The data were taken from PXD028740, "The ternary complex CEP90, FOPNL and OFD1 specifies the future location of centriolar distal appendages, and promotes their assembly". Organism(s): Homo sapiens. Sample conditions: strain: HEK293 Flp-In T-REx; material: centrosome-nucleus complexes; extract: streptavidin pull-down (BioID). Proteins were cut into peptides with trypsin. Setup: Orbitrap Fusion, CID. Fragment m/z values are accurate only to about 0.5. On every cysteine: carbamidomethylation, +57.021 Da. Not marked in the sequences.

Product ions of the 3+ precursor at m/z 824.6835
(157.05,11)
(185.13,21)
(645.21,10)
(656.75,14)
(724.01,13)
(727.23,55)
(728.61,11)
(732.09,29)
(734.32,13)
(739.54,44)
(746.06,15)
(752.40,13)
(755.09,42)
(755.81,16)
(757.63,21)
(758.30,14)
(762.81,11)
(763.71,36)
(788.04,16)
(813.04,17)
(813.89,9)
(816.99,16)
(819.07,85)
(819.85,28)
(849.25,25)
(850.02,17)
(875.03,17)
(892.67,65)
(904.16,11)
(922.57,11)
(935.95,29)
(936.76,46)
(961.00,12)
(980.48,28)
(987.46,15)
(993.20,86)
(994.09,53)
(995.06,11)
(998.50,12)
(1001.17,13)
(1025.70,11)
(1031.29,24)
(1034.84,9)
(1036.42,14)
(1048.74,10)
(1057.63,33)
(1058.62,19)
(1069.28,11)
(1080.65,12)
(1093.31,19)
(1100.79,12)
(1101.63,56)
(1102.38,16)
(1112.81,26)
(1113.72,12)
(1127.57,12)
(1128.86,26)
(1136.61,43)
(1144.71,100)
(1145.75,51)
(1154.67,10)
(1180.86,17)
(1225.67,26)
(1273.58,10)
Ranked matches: {"LASSENSSSTPEECEEM(+15.99)SEKPK": 0.65}
Precursor neutral mass: 2471.029 Da
Fragment annotation: {"157.05": "a2", "185.13": "b2", "755.09": "y12++", "758.30": "b8-H2O", "763.71": "y20+++", "819.07": "precursor-H2O+++", "849.25": "y14++", "892.67": "y15++", "935.95": "y16++", "993.20": "y17++", "1057.63": "y18++", "1144.71": "y20++", "1154.67": "b21-H2O++"}